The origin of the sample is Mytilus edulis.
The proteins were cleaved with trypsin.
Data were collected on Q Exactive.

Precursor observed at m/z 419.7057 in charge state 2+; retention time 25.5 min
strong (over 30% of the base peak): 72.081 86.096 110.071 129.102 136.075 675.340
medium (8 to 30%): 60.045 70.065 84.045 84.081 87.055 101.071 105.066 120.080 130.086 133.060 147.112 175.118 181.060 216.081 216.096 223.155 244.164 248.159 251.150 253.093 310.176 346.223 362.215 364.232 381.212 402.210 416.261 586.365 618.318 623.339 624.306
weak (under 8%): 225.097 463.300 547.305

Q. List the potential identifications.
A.
1. YGSDQIR	good

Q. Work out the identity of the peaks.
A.
| m/z | ion |
|---|---|
| 60.045 | S immonium |
| 84.045 | Q-NH3 immonium |
| 86.096 | L/I immonium |
| 101.071 | Q immonium |
| 136.075 | Y immonium |
| 175.118 | y1 |
| 416.261 | y3 |
| 618.318 | y5 |
| 675.340 | y6 |

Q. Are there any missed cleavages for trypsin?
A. It has none.